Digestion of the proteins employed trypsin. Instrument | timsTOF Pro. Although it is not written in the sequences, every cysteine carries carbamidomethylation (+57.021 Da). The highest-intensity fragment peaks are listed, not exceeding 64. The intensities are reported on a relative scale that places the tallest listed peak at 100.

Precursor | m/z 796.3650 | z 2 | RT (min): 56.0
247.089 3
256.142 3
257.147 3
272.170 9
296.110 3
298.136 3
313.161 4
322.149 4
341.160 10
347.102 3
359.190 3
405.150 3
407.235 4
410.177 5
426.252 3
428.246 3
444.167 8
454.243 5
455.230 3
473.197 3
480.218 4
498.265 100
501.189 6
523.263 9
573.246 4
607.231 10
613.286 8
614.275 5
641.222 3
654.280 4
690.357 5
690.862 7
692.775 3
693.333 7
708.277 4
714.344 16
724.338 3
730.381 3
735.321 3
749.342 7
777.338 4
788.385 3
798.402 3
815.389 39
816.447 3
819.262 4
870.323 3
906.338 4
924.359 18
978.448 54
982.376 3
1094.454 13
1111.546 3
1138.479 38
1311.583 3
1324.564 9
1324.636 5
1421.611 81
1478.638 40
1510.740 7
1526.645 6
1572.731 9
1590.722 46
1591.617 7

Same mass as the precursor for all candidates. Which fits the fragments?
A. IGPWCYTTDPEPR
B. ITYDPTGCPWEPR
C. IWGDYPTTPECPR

A
Series b and y, matched ions: 14 for A, 2 for B and 2 for C.

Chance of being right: 99%
Peak assignments: 272.170 -> y2, 341.160 -> internal-GPW, 444.167 -> internal-PWC, 454.243 -> b4, 498.265 -> y4, 501.189 -> internal-GPWC, 607.231 -> internal-PWCY, 613.286 -> y5, 614.275 -> b5, 708.277 -> internal-PWCYT, 714.344 -> y6, 749.342 -> a6, 777.338 -> b6, 815.389 -> y7, 978.448 -> y8, 1094.454 -> b9, 1138.479 -> y9, 1324.564 -> y10, 1421.611 -> y11, 1478.638 -> y12